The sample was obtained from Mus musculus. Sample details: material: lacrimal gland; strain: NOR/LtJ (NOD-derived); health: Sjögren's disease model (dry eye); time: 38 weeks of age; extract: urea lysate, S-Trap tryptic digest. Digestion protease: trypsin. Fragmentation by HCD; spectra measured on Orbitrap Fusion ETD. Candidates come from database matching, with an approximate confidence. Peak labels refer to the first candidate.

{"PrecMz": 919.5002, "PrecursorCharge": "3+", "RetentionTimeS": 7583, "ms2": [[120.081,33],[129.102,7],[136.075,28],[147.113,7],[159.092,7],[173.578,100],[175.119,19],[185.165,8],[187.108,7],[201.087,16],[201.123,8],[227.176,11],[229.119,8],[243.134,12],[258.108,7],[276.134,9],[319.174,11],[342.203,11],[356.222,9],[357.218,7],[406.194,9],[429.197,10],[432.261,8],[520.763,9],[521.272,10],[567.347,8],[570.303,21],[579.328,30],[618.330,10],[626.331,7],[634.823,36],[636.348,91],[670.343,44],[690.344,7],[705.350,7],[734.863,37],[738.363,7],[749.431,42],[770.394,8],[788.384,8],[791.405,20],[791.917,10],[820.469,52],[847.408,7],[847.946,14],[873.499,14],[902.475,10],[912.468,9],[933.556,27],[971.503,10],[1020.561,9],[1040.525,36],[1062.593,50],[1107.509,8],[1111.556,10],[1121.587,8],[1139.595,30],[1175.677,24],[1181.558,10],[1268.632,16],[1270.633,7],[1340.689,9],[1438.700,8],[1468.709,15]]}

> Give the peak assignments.
175.119 y1+ | 319.174 y3+ | 432.261 y4+ | 579.328 y5+ | 636.348 y6+ | 749.431 y7+ | 820.469 y8+ | 933.556 y9+ | 1062.593 y10+ | 1175.677 y11+ | 567.347 b6+ | 1040.525 b10+ | 1139.595 b11+ | 1268.632 b12+ | 1468.709 b14+ | 618.330 y6-H2O+ | 1121.587 b11-H2O+ | 201.087 internal-EA | 201.123 internal-TV | 227.176 internal-LI | 229.119 internal-EV | 243.134 internal-EL | 258.108 internal-QE | 429.197 internal-EVEA | 120.081 immonium F

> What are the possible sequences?
VPGTVLSQEEVEAELIELALGFLGSR - very likely or PVGTVLSQEEVEAELIELALGFLGSR - long shot
These differ by one swap of neighbours.

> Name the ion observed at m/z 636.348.
The peak at m/z 636.348 belongs to y6+, i.e. the last 6 residues (GFLGSR), charge 1+.

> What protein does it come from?
Protein phosphatase 1F (Ppm1f, Q8CGA0), residues 43 to 68.

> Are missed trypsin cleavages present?
None present.